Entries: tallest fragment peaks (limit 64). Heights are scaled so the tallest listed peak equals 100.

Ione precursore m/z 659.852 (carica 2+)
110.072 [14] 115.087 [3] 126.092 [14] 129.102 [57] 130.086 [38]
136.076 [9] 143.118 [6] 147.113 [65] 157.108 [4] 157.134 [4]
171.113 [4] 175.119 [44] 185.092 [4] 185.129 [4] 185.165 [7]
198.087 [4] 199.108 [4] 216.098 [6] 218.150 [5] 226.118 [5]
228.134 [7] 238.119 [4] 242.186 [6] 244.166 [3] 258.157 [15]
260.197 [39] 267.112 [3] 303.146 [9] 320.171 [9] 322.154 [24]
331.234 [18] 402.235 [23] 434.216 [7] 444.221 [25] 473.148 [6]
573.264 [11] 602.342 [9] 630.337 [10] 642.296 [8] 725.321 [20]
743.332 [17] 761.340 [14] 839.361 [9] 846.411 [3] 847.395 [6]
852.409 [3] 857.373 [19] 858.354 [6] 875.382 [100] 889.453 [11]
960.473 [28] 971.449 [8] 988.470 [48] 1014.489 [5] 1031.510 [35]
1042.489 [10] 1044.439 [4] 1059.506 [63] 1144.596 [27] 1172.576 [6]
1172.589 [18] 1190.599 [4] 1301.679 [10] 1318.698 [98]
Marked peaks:
y1 147.113
y2 260.197
y3 331.234
b2 258.157
b4 444.221
b5 573.264
b7 761.340
b8 875.382
b9 988.470
b10 1059.506
b11 1172.589
y1-18 129.102
y1-17 130.086
y2-18 242.186
b7-18 743.332
b8-18 857.373
b8-17 858.354
b9-17 971.449
b10-17 1042.489
a8 847.395
a9 960.473
a10 1031.510
a11 1144.596
parent 1318.698
int. LA-28 157.134
int. LA 185.129
int. TN-18 198.087
int. TN 216.098
int. NL 228.134
First choice: RTADESTNLALK
Probability: 0.99
Not ruled out: none
Modified residues: none; Molecular formula: C54H95N17O21; Theoretical neutral mass: 1317.6888 Da; Bonds covered: 8 of 11; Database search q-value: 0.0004; Neutral mass: 1317.689 Da; Residues whose order the peaks leave open: R1-T2, A3-D4, S6-T7

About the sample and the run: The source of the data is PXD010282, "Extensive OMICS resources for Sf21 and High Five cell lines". The study's record names Spodoptera frugiperda and Trichoplusia ni. Recorded for this sample: strain: Sf21; material: cells; extract: tryptic peptides, high pH reversed-phase prefractionated; method: MaxQuant Andromeda peak list, HCD FTMS. Digestion: trypsin. Where isotope peaks gave a fragment's charge, it was converted to its singly charged m/z.